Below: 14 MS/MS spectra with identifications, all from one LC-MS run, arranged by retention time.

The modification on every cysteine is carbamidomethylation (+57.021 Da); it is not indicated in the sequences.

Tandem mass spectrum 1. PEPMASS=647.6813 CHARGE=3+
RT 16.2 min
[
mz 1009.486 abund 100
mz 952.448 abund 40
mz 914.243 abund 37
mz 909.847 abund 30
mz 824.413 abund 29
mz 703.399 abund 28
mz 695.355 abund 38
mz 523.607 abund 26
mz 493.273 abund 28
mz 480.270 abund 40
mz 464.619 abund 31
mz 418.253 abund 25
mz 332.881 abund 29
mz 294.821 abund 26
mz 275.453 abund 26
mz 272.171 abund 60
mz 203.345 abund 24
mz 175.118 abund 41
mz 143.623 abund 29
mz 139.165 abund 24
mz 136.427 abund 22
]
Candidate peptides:
  KLTQSKFVGGAENTAHPR: 0.90
Elemental formula: C84H137N27O26
Measured neutral mass: 1940.022 Da
Peak identities:
* 1009.486 = y10
* 272.171 = y2
* 175.118 = y1
* 952.448 = y9
* 480.270 = y4
* 695.355 = y6
* 824.413 = y7

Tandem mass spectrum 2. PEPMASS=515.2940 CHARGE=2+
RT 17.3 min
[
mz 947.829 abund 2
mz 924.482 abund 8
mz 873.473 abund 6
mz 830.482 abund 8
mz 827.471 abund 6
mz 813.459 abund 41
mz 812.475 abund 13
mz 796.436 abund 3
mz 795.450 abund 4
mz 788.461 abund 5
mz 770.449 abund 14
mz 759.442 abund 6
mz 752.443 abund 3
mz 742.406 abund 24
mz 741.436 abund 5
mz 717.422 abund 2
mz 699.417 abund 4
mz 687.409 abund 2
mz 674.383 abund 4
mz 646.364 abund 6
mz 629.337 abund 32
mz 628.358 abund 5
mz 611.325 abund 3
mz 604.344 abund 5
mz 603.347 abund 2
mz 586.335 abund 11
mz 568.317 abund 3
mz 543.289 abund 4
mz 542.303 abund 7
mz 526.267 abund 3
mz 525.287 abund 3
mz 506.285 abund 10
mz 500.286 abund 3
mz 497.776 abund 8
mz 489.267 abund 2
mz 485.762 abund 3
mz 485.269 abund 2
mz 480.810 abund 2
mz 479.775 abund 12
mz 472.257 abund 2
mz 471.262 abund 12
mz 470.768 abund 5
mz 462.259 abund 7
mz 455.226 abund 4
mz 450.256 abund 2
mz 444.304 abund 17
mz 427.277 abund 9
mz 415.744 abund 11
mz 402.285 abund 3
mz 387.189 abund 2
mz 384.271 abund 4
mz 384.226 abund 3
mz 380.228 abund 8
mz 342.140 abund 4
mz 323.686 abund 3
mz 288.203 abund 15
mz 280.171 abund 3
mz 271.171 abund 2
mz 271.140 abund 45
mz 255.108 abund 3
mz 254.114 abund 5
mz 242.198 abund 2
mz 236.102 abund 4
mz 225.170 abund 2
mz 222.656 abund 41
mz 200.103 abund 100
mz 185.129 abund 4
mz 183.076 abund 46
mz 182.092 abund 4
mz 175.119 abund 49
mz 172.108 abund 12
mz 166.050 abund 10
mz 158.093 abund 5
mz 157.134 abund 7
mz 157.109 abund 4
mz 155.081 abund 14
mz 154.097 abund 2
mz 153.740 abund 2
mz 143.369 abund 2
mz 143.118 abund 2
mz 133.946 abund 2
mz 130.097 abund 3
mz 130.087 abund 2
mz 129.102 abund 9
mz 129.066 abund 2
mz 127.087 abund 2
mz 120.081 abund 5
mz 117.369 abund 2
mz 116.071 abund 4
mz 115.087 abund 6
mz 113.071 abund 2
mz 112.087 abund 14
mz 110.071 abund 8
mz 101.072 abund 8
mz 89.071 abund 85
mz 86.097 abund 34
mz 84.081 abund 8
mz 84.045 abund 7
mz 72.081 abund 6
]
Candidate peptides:
  AQALSDRIR: 0.99
Elemental formula: C42H76N16O14
Measured neutral mass: 1028.573 Da
Peak identities:
* 200.103 = b2
* 175.119 = y1
* 183.076 = b2-NH3
* 271.140 = b3
* 813.459 = y7-NH3
* 86.097 = imm. L/I
* 629.337 = y5-NH3
* 444.304 = y3
* 288.203 = y2
* 112.087 = imm. R-NH3
* 812.475 = y7-H2O
* 172.108 = a2
* 479.775 = y8 2+
* 415.744 = y7 2+
* 506.285 = precursor-H2O 2+
* 427.277 = y3-NH3
* 101.072 = imm. Q
* 380.228 = y6 2+
* 830.482 = y7
* 157.134 = int(AL-CO)
* 84.045 = imm. Q-NH3
* 542.303 = y4-NH3
* 759.442 = y6
* 646.364 = y5
* 628.358 = y5-H2O
* 470.768 = y8-H2O 2+
* 254.114 = b3-NH3
* 741.436 = y6-H2O
* 158.093 = y1-NH3
* 185.129 = int(AL)
* 157.109 = y1-H2O
* 182.092 = b2-H2O
* 280.171 = y4 2+
* 384.226 = b4
* 323.686 = y5 2+
* 387.189 = int(ALSD)

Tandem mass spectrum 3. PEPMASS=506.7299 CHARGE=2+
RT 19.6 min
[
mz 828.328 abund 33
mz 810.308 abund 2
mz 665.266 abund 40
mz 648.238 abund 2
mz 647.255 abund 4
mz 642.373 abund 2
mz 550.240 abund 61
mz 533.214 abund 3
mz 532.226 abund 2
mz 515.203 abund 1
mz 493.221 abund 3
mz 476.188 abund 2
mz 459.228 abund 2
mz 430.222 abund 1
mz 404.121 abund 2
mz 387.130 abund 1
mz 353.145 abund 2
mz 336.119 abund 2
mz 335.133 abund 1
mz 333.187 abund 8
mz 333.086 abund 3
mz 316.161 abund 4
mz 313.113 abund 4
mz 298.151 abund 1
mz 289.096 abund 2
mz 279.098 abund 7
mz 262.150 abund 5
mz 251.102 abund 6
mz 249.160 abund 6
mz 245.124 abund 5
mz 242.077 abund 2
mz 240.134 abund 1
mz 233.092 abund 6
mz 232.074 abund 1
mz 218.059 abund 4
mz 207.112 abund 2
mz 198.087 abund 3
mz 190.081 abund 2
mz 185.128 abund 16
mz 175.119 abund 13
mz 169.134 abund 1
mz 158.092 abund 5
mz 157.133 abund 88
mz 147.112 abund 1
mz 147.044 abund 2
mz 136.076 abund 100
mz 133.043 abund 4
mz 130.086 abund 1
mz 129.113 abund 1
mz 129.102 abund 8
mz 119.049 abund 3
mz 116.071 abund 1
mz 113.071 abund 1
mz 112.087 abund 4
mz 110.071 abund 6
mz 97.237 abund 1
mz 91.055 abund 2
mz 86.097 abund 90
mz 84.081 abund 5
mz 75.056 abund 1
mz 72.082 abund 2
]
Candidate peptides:
  ALYDGCASR: 0.99
Elemental formula: C41H65N13O15S
Measured neutral mass: 1011.445 Da
Peak identities:
* 136.076 = imm. Y
* 86.097 = imm. L/I
* 157.133 = a2
* 550.240 = y5
* 665.266 = y6
* 828.328 = y7
* 185.128 = b2
* 175.119 = y1
* 333.187 = y3
* 279.098 = int(YD)
* 251.102 = int(YD-CO)
* 158.092 = y1-NH3
* 262.150 = y2
* 245.124 = y2-NH3
* 112.087 = imm. R-NH3
* 316.161 = y3-NH3
* 133.043 = imm. C(cam)
* 647.255 = y6-H2O
* 218.059 = int(GC)
* 333.086 = int(DGC)
* 493.221 = y4
* 533.214 = y5-NH3
* 648.238 = y6-NH3
* 289.096 = int(GCA)
* 336.119 = int(YDG)
* 532.226 = y5-H2O
* 476.188 = y4-NH3
* 404.121 = int(DGCA)
* 232.074 = int(CA)
* 129.113 = imm. R

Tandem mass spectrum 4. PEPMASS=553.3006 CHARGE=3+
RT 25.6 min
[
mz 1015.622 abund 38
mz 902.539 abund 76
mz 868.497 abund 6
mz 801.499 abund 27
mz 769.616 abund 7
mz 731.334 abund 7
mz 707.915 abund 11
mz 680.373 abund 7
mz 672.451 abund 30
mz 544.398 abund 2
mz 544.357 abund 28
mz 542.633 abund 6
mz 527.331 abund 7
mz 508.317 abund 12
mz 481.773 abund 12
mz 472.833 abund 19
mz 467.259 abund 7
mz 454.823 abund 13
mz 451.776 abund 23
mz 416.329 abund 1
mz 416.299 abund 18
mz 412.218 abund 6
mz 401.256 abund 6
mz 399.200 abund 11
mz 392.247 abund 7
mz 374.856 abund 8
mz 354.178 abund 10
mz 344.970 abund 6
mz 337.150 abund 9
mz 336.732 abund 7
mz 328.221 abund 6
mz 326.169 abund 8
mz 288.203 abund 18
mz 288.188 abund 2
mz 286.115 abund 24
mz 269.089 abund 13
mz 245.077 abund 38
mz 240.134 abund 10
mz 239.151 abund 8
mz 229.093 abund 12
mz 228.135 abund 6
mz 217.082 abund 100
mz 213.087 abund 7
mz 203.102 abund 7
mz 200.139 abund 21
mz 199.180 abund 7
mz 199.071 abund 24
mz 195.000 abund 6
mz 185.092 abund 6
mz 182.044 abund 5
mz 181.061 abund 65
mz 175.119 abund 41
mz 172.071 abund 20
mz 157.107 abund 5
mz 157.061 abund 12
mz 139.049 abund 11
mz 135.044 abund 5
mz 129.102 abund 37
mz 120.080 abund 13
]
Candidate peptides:
  DEGNNLLTEKQKLR: 0.99
Elemental formula: C69H120N22O25
Measured neutral mass: 1656.880 Da
Peak identities:
* 217.082 = a2
* 902.539 = y7
* 175.119 = y1
* 245.077 = b2
* 1015.622 = y8
* 672.451 = y5
* 544.357 = y4
* 801.499 = y6
* 286.115 = int(GNN)
* 451.776 = y7 2+
* 200.139 = y3-NH3 2+
* 172.071 = int(GN)
* 288.203 = y2
* 416.299 = y3
* 229.093 = int(NN)
* 508.317 = y8 2+
* 399.200 = int(GNNL)
* 336.732 = y5 2+
* 392.247 = y6-H2O 2+
* 527.331 = y4-NH3
* 228.135 = int(NL)
* 328.221 = y5-NH3 2+
* 401.256 = y6 2+
* 157.107 = y1-H2O

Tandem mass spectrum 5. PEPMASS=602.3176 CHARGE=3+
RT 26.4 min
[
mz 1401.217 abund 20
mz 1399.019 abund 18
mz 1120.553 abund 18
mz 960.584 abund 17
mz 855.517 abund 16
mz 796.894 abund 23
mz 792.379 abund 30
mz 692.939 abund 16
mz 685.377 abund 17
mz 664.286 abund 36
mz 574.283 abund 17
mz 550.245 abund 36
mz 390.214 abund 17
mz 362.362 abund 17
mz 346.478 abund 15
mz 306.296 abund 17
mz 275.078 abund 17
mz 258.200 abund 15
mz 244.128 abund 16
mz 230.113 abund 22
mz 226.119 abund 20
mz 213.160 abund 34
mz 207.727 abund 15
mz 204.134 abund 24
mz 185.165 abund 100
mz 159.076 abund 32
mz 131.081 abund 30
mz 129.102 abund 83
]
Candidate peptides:
  VLSAADKTNIKNCWGK: 0.90
Elemental formula: C78H129N23O24S
Measured neutral mass: 1803.931 Da
Peak identities:
* 185.165 = a2
* 129.102 = y1-H2O
* 550.245 = y4
* 664.286 = y5
* 213.160 = b2
* 159.076 = int(SA)
* 131.081 = int(SA-CO)
* 792.379 = y6
* 204.134 = y2
* 796.894 = y14 2+
* 230.113 = int(SAA)
* 1120.553 = y9
* 390.214 = y3
* 275.078 = int(NC)
* 685.377 = b7
* 244.128 = int(DK)

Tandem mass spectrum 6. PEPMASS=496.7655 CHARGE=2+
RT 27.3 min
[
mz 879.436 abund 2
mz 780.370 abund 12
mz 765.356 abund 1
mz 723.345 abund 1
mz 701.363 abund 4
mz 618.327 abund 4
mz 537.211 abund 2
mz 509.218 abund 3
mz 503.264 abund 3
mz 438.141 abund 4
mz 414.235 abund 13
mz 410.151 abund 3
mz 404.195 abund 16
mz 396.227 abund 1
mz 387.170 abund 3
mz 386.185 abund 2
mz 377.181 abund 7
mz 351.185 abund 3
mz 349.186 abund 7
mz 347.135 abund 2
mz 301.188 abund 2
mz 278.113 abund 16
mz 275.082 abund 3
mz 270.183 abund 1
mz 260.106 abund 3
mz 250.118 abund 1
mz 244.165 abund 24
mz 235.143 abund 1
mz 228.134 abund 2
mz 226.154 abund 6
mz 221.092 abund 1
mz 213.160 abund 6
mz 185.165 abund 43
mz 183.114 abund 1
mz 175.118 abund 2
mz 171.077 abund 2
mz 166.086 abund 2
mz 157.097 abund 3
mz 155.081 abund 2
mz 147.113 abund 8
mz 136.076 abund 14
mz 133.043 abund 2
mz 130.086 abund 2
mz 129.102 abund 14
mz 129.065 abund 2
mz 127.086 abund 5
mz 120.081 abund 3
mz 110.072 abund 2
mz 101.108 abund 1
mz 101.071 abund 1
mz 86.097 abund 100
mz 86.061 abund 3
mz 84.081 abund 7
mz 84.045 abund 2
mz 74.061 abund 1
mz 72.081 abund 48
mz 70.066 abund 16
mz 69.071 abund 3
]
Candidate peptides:
  IVGGYVCPK: 0.99
Elemental formula: C45H73N11O12S
Measured neutral mass: 991.516 Da
Peak identities:
* 86.097 = imm. L/I
* 72.081 = imm. V
* 185.165 = a2
* 244.165 = y2
* 70.066 = imm. P
* 404.195 = y3
* 278.113 = int(GGY)
* 129.102 = y1-H2O
* 136.076 = imm. Y
* 780.370 = y7
* 147.113 = y1
* 377.181 = int(VGGY)
* 84.081 = imm. K-NH3
* 226.154 = y2-H2O
* 213.160 = b2
* 157.097 = int(VG)
* 387.170 = y3-NH3
* 503.264 = y4
* 260.106 = int(VC)
* 879.436 = y8
* 133.043 = imm. C(cam)
* 386.185 = y3-H2O
* 130.086 = y1-NH3
* 221.092 = int(GY)
* 101.108 = imm. K
* 723.345 = y6
* 270.183 = b3

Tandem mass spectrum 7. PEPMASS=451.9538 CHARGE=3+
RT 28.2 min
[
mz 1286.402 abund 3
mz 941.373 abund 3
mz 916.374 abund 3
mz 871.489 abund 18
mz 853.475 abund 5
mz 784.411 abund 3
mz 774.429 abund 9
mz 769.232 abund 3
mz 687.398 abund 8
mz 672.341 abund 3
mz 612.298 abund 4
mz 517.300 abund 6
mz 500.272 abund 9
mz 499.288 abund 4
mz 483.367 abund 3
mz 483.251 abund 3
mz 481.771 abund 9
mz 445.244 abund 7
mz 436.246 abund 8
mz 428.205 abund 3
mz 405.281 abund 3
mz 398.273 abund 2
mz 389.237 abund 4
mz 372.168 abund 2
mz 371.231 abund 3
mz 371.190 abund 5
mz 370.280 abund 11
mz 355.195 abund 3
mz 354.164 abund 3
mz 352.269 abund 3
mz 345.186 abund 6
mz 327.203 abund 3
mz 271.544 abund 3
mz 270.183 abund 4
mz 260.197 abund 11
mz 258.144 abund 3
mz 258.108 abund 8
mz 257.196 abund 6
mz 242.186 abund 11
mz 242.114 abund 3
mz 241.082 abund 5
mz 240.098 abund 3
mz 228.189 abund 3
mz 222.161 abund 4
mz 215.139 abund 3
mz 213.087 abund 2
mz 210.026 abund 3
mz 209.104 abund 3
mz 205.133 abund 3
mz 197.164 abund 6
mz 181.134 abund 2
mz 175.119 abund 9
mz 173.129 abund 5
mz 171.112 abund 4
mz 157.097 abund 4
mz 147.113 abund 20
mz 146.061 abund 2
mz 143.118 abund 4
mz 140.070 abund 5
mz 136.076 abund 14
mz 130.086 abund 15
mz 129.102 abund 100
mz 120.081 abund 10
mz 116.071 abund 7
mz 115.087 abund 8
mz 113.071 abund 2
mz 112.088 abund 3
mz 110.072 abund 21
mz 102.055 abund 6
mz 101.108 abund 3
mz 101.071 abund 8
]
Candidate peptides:
  LKKIPSGLQELK: 0.99
Elemental formula: C62H112N16O17
Measured neutral mass: 1352.840 Da
Peak identities:
* 129.102 = y1-H2O
* 147.113 = y1
* 871.489 = y8
* 130.086 = y1-NH3
* 370.280 = b3
* 260.197 = y2
* 242.186 = b2
* 500.272 = y4-NH3
* 774.429 = y7
* 101.071 = imm. Q
* 687.398 = y6
* 436.246 = y8 2+
* 517.300 = y4
* 102.055 = imm. E
* 371.190 = int(LQE)
* 853.475 = y8-H2O
* 499.288 = y4-H2O
* 389.237 = y3
* 612.298 = int(PSGLQE)
* 352.269 = b3-H2O
* 483.367 = b4
* 101.108 = imm. K
* 371.231 = y3-H2O
* 355.195 = int(IPSG)
* 258.144 = int(SGL)
* 242.114 = int(PSG)

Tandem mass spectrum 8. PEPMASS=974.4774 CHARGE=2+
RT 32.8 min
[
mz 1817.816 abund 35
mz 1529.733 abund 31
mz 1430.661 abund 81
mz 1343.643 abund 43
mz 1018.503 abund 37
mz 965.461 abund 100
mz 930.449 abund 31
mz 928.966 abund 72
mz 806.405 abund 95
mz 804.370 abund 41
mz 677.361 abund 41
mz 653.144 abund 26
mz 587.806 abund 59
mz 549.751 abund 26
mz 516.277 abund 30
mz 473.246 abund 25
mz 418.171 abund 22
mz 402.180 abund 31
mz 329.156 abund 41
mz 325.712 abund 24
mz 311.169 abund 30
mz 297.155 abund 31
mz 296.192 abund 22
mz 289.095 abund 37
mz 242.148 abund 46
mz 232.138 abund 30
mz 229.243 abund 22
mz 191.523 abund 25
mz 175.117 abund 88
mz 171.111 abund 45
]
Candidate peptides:
  IGACVSGERLTGACGLNGR: 0.90
Elemental formula: C77H134N28O27S2
Measured neutral mass: 1946.940 Da
Peak identities:
* 965.461 = precursor-H2O 2+
* 175.117 = y1
* 1430.661 = y14-NH3
* 587.806 = y11 2+
* 242.148 = b3
* 171.111 = b2
* 1343.643 = y13-NH3
* 804.370 = y8
* 329.156 = y3-NH3
* 289.095 = int(GAC)
* 1018.503 = y10
* 1817.816 = y18-NH3
* 1529.733 = y15-NH3
* 930.449 = b9
* 402.180 = b4
* 232.138 = y2
* 516.277 = y5
* 418.171 = int(ACVS)

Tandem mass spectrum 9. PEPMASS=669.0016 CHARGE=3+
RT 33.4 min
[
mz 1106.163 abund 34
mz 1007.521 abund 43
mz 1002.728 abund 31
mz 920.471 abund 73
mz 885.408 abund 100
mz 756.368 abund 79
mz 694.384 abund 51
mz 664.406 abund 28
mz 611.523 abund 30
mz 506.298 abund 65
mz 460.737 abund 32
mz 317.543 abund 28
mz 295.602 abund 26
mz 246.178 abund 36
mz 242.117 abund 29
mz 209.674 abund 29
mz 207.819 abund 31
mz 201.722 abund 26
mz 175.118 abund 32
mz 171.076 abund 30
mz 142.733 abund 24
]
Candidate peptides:
  LRGANEDELSPETSPYVK: 0.90
Elemental formula: C86H137N23O32
Measured neutral mass: 2003.983 Da
Peak identities:
* 885.408 = b8
* 756.368 = b7
* 920.471 = y8
* 506.298 = y4
* 694.384 = y6
* 1007.521 = y9
* 246.178 = y2
* 460.737 = y8 2+

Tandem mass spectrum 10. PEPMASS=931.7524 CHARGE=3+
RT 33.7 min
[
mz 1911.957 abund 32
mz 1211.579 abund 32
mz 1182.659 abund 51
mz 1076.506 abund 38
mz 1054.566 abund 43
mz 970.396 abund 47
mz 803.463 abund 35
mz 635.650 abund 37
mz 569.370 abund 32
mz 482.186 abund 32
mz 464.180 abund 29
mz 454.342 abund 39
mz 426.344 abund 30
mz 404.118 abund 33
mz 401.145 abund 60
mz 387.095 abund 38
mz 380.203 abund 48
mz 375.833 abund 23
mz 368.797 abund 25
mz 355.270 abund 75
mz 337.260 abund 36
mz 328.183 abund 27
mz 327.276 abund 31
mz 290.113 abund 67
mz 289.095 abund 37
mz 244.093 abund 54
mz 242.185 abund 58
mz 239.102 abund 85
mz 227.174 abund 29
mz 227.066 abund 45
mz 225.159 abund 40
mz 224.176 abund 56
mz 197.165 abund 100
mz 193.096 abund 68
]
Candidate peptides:
  KLIVDAYHNKPIGDQDDNDCQDGY: 0.90
Elemental formula: C118H177N33O44S
Measured neutral mass: 2792.235 Da
Peak identities:
* 239.102 = y2
* 355.270 = b3
* 242.185 = b2
* 224.176 = b2-H2O
* 244.093 = int(DQ)
* 1182.659 = b10
* 380.203 = int(HNK)
* 1054.566 = b9
* 225.159 = b2-NH3
* 454.342 = b4
* 1076.506 = b19 2+
* 289.095 = int(CQ)
* 337.260 = b3-H2O
* 803.463 = b7
* 482.186 = y4
* 569.370 = b5
* 327.276 = a3
* 426.344 = a4
* 227.174 = int(LI)
* 464.180 = y4-H2O
* 328.183 = int(IVD)

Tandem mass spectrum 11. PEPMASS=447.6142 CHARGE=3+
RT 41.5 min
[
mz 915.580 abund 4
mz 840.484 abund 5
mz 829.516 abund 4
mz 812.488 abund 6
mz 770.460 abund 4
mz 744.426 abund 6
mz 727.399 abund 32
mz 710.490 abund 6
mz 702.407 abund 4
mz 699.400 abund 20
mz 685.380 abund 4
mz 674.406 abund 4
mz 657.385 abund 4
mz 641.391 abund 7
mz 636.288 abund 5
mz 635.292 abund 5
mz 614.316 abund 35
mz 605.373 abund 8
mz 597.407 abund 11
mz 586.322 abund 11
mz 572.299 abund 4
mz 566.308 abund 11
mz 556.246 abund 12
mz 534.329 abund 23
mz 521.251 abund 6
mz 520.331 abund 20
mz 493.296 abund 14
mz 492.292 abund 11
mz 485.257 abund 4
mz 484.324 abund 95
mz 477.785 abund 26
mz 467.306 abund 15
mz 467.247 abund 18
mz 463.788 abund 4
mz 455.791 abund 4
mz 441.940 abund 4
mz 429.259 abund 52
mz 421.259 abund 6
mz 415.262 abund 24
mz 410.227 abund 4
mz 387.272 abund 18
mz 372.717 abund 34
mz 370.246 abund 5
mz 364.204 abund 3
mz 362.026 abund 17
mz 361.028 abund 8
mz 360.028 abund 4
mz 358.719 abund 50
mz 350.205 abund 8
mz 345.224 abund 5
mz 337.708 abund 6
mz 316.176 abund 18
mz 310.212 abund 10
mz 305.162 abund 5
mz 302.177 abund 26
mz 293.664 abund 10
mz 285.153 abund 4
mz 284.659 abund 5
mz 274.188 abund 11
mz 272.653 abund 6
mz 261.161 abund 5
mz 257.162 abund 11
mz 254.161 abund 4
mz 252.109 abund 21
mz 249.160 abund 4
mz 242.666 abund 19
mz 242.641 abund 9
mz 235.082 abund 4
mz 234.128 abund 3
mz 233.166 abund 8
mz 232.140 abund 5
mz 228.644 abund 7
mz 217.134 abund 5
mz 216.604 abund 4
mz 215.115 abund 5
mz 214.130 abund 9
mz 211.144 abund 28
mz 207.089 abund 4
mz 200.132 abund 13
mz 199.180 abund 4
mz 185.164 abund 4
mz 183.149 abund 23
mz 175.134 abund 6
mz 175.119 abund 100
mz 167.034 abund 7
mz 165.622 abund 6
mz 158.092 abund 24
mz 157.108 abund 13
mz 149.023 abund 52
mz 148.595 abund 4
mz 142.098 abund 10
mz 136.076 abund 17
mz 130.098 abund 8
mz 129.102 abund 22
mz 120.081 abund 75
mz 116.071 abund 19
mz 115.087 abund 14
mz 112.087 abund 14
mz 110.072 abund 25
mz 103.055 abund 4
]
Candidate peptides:
  RRNGFLLPLVR: 0.99
Elemental formula: C61H105N21O13
Measured neutral mass: 1339.821 Da
Peak identities:
* 175.119 = y1
* 484.324 = y4
* 120.081 = imm. F
* 429.259 = b7 2+
* 614.316 = b5-NH3
* 372.717 = b6 2+
* 727.399 = b6-NH3
* 211.144 = int(LP)
* 477.785 = b8 2+
* 158.092 = y1-NH3
* 534.329 = b9 2+
* 183.149 = int(LP-CO)
* 242.666 = y4 2+
* 316.176 = b5 2+
* 467.247 = b4-NH3
* 387.272 = y3
* 112.087 = imm. R-NH3
* 157.108 = b2 2+
* 274.188 = y2
* 597.407 = y5
* 257.162 = y2-NH3
* 310.212 = int(PLV)
* 214.130 = b3 2+
* 242.641 = b4 2+
* 233.166 = int(FL-CO)
* 710.490 = y6
* 744.426 = b6
* 840.484 = b7-NH3
* 370.246 = y3-NH3
* 261.161 = int(FL)
* 410.227 = b3-NH3
* 148.595 = b2-NH3 2+
* 441.940 = precursor-NH3 3+
* 364.204 = b6-NH3 2+
* 234.128 = b4-NH3 2+
Likely also present: HNPTANVLFLGR [z=3] - y2 232.140, b2 252.109, y3 345.224, y4 492.292, b5 521.251, y5 605.373, b6 635.292

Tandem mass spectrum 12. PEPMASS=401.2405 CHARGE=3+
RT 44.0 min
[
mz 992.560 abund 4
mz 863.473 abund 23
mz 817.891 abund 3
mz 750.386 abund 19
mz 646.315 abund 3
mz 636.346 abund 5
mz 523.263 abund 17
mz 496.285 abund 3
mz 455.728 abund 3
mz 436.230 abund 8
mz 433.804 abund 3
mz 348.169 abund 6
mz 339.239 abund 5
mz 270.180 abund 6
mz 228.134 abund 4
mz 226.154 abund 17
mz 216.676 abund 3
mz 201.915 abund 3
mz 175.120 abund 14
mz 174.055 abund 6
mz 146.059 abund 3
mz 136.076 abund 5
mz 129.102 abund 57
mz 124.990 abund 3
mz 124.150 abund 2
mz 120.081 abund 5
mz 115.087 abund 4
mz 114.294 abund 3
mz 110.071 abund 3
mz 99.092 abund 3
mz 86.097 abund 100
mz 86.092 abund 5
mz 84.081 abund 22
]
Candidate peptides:
  KPLKELGNFR: 0.90
Elemental formula: C55H92N16O14
Measured neutral mass: 1200.700 Da
Peak identities:
* 86.097 = imm. L/I
* 863.473 = y7
* 84.081 = imm. K-NH3
* 226.154 = b2
* 175.120 = y1
* 436.230 = y3
* 339.239 = b3
* 120.081 = imm. F

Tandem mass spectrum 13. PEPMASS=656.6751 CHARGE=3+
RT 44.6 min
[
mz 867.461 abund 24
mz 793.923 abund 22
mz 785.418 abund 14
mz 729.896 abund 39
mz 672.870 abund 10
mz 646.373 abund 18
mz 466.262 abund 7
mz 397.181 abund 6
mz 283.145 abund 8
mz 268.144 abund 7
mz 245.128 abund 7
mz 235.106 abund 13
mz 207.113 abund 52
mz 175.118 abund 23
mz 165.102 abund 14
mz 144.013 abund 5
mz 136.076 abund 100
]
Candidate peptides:
  AYFQNAQERLTPFVQR: 0.90
Elemental formula: C89H134N26O25
Measured neutral mass: 1967.003 Da
Peak identities:
* 136.076 = imm. Y
* 207.113 = a2
* 729.896 = y12 2+
* 867.461 = y14 2+
* 175.118 = y1
* 793.923 = y13 2+
* 646.373 = y5
* 785.418 = y13-NH3 2+
* 235.106 = b2
* 672.870 = y11 2+
* 245.128 = int(PF)

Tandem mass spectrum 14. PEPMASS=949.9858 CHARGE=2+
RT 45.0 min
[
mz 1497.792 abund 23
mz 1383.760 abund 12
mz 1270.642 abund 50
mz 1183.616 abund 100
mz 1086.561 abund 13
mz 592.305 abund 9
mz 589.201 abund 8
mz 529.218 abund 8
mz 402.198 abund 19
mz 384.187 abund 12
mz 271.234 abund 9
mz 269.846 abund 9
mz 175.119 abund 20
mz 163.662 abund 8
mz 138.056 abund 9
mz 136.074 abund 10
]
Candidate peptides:
  GSKENLSPPLGECLLER: 0.90
Elemental formula: C80H135N23O28S
Measured neutral mass: 1897.957 Da
Peak identities:
* 1183.616 = y10
* 1270.642 = y11
* 175.119 = y1
* 402.198 = b4
* 1086.561 = y9
* 384.187 = b4-H2O
* 592.305 = y10 2+

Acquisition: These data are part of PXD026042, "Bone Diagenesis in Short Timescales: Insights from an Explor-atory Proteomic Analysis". The sample originates from Rattus rattus. Sample conditions: material: limb bone; extract: acid-insoluble guanidine hydrochloride extract. Peptides were produced with trypsin as the protease. The measurements were made on Q Exactive HF.